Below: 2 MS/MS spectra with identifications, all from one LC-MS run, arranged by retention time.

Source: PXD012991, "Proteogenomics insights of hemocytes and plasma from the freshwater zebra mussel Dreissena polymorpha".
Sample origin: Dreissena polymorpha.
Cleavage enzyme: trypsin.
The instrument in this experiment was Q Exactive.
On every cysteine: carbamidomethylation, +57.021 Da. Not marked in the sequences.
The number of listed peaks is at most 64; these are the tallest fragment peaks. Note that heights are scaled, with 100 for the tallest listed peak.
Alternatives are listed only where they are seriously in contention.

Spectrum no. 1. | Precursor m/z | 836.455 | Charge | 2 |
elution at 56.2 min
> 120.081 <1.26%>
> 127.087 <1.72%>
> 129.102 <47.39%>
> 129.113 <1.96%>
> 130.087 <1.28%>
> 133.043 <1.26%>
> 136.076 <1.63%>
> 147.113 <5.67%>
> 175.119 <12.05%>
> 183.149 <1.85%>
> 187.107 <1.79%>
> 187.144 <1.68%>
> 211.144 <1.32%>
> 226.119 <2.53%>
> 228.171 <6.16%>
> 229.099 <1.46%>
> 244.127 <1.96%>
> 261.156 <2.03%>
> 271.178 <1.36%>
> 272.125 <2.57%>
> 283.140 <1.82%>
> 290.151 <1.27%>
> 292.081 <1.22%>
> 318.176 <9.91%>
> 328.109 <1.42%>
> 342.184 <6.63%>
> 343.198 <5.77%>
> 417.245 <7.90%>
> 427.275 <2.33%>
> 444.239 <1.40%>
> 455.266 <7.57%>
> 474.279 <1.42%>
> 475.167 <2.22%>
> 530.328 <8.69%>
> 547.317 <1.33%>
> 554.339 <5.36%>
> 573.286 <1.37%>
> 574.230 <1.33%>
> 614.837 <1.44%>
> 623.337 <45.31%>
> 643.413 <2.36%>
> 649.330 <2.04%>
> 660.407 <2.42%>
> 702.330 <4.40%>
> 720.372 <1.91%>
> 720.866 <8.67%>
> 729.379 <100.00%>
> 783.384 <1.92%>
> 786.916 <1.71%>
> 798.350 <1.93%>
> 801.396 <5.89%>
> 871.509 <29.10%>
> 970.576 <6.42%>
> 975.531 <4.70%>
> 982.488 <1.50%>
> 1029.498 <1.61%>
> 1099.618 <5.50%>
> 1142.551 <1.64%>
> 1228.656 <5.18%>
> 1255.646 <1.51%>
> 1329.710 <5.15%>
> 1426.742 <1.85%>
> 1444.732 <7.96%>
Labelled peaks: 147.113: y1 +K, 261.156: y2 +N, 318.176: y3 +G, 417.245: y4 +V, 530.328: y5 +L, 643.413: y6 +I, 871.509: y8 +PM, 970.576: y9 +V, 1099.618: y10 +E, 1228.656: y11 +E, 614.837: y11^2+, 1329.710: y12 +T, 1444.732: y13 +D, 786.916: y14^2+ +K, 228.171: b2 +VK, 343.198: b3 +D, 444.239: b4 +T, 573.286: b5 +E, 702.330: b6 +E, 801.396: b7 +V, 1029.498: b9 +PM, 1255.646: b11 +IL, 129.102: y1-H2O, 130.087: y1-NH3, 244.127: y2-NH3, 1426.742: y13-H2O, 211.144: b2-NH3, 783.384: b7-H2O, 342.184: internal-PMI, 455.266: internal-PMIL, 475.167: internal-DTEE, 554.339: internal-PMILV
Shortlist:
#1 VKDTEEVPMILVGNK	0.99
Mods: none
Theoretical neutral mass: 1670.8913 Da
Share of listed intensity explained: 49%

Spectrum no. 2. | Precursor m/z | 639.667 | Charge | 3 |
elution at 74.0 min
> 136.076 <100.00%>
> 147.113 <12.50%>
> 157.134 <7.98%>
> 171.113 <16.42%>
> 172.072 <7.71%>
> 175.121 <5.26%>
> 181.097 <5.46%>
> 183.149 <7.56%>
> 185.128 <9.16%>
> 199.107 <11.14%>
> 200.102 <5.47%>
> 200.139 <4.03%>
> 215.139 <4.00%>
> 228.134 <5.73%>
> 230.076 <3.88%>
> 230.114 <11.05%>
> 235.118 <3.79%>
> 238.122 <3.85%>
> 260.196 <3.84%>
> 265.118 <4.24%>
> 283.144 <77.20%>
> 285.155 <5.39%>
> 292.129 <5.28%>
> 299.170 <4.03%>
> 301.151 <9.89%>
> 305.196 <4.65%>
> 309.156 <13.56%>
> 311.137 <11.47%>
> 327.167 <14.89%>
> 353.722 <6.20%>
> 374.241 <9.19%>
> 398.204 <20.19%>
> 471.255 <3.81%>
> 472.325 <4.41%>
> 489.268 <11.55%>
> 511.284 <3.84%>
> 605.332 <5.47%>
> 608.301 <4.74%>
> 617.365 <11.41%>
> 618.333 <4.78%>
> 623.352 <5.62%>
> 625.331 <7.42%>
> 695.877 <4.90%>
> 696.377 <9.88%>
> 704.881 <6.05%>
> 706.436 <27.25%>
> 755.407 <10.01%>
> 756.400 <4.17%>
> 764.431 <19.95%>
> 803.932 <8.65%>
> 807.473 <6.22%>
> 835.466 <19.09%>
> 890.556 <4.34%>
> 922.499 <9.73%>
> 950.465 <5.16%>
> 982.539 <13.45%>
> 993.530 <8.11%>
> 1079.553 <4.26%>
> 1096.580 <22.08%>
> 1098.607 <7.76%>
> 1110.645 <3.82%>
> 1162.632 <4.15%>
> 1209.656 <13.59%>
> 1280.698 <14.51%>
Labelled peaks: 147.113: y1 +K, 260.196: y2 +I, 374.241: y3 +N, 489.268: y4 +D, 617.365: y5 +K, 764.431: y6 +F, 835.466: y7 +A, 982.539: y8 +F, 1096.580: y9 +N, 1209.656: y10 +L, 605.332: y10^2+, 1280.698: y11 +A, 704.881: y12^2+ +Q, 755.407: y13^2+ +T, 803.932: y14^2+ +P, 311.137: b2 +YF, 471.255: y4-H2O, 1079.553: y9-NH3, 695.877: y12-H2O^2+, 696.377: y12-NH3^2+, 283.144: a2, 157.134: internal-AL-CO, 171.113: internal-PT-CO, 181.097: internal-PT-H2O, 185.128: internal-AL, 199.107: internal-PT, 200.102: internal-QA, 200.139: internal-LN-CO, 228.134: internal-LN, 230.076: internal-DN, 230.114: internal-TQ, 299.170: internal-ALN, 301.151: internal-TQA, 309.156: internal-PTQ-H2O, 327.167: internal-PTQ, 398.204: internal-PTQA, 511.284: internal-PTQAL, 625.331: internal-PTQALN, 136.076: imm(Y)
Shortlist:
#1 YFPTQALNFAFKDNIK	0.98
Mods: none
Theoretical neutral mass: 1915.9832 Da
Share of listed intensity explained: 78%